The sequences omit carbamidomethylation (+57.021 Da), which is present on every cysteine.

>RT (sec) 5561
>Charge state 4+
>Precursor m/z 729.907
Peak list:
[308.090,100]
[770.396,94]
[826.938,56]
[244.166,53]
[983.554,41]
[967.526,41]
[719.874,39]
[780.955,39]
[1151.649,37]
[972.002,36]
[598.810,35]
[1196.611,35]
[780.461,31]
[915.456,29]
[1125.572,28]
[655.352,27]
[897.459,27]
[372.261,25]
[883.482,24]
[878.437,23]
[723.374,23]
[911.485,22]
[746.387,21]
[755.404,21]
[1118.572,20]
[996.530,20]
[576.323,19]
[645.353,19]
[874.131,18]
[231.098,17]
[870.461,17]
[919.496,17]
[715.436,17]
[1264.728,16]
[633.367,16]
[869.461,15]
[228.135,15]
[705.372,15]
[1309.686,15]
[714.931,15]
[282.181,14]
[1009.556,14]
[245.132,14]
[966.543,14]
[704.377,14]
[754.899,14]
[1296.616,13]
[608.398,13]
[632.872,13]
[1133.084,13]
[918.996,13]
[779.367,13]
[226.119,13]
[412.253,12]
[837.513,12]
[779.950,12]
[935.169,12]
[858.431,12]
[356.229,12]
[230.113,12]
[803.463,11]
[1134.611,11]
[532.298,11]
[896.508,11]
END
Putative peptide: LALNLKENSPALLTELAEVCEHVKPK
Assignment confidence: 99%
Modified residues: only the fixed ones
Formula: C129H218N34O40S
Theoretical neutral mass: 2915.5790 Da
Intensity explained: 55%
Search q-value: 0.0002
Measured neutral mass: 2915.599 Da
Order taken from the database: L3-N4, L5-S9, C20-V23, P25-K26
Fragment assignments: [(770.396, "y13(2+)"), (826.938, "y14(2+)"), (244.166, "y2"), (983.554, "b9"), (967.526, "y17(2+)"), (719.874, "y12(2+)"), (1151.649, "b11"), (598.810, "y10(2+)"), (1196.611, "y10"), (1125.572, "y9"), (655.352, "y11(2+)"), (897.459, "y7"), (372.261, "y3"), (883.482, "y15(2+)"), (911.485, "y24(3+)"), (996.530, "y8"), (576.323, "b11(2+)"), (645.353, "y17(3+)"), (231.098, "internal-TE"), (919.496, "y16(2+) iso1"), (1264.728, "b12"), (228.135, "internal-LN"), (1309.686, "y11"), (282.181, "internal-PAL"), (632.872, "b12(2+)"), (918.996, "y16(2+)"), (412.253, "b4"), (935.169, "y25(3+)"), (356.229, "internal-NLK"), (1134.611, "b11-NH3"), (532.298, "b10-NH3(2+)")]

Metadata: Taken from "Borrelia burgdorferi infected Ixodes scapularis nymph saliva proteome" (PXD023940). Sample details: organism: Ixodes scapularis; material: saliva. The digest was prepared with trypsin. MS used: Q Exactive.